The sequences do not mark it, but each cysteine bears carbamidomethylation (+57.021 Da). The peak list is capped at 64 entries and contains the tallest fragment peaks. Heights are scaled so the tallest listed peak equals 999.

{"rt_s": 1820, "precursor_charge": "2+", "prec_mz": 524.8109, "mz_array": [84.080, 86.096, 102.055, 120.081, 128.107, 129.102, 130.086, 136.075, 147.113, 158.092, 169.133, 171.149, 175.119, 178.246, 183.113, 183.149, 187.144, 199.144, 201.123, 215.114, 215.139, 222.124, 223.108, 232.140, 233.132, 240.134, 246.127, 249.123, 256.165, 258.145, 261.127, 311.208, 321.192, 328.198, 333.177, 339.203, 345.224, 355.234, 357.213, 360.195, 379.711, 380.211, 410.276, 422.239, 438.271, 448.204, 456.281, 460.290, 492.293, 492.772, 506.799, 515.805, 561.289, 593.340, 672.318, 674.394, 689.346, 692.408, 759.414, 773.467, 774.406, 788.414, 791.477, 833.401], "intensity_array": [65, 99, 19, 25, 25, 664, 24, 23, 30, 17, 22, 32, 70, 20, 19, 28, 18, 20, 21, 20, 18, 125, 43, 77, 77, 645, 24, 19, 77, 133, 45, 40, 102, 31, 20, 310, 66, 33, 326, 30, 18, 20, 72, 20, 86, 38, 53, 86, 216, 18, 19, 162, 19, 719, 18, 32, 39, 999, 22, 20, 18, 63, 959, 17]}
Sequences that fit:
#1 EKVVTFLGR (0.99)
PTMs: none; Elemental formula: C48H81N13O13; Matched intensity: 74%; Backbone bonds with an ion: 8 of 8; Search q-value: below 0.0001; Neutral mass: 1047.607 Da; Order taken from the database: none
Annotated peaks:
K-NH3 immonium 84.080
L/I immonium 86.096
a1 102.055
F immonium 120.081
y1-NH3 158.092
VV-CO internal 171.149
y1 175.119
VT-H2O internal 183.113
VV internal 199.144
VT internal 201.123
y2-NH3 215.114
y2 232.140
b2-H2O 240.134
TF internal 249.123
b2 258.145
y3-NH3 328.198
b3-H2O 339.203
y3 345.224
b3 357.213
b4-H2O 438.271
b4 456.281
y8++ 460.290
y4 492.293
prec-H2O++ 515.805
y5 593.340
y6-H2O 674.394
y6 692.408
y7-H2O 773.467
y7 791.477

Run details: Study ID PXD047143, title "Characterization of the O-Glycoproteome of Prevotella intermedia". The material is from Prevotella intermedia ATCC 25611 = DSM 20706. Sample conditions: strain: ATCC 25611. Proteolysis was carried out with trypsin. Instrument used: Orbitrap Fusion Lumos.